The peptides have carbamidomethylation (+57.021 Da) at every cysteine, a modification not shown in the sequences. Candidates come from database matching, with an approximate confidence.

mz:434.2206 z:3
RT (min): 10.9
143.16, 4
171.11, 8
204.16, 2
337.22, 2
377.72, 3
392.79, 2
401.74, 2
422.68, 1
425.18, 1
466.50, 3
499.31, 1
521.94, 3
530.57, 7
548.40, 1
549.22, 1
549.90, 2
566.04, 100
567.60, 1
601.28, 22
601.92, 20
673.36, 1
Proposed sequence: VAAQEEPDKEGK (high, 99%)
Molecular formula: C54H89N15O22
Mass error: +7.1 ppm
Matched intensity: 82%
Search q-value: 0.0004
Precursor neutral mass: 1299.640 Da
Cleavage: one end was not made by the enzyme
Order taken from the database: P7-E10, G11-K12
Annotation: y2 +GK at 204.16 | y6 at 673.36 | y7^2 +E at 401.74 | y8^2 +E at 466.50 | y9^2 +Q at 530.57 | y10^2 +A at 566.04 | y10^3 at 377.72 | y11^2 +A at 601.28 | b2 +VA at 171.11 | y7-H2O^2 at 392.79 | a2 at 143.16

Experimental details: Recorded for this sample: run type: standard; material: synthetic tryptic peptide pool. Mass spectrometer: Orbitrap Fusion ETD. Fragmentation method: CID. Fragments were measured at unit resolution, so match them within 0.5 m/z. Sample: chemically synthesised peptides.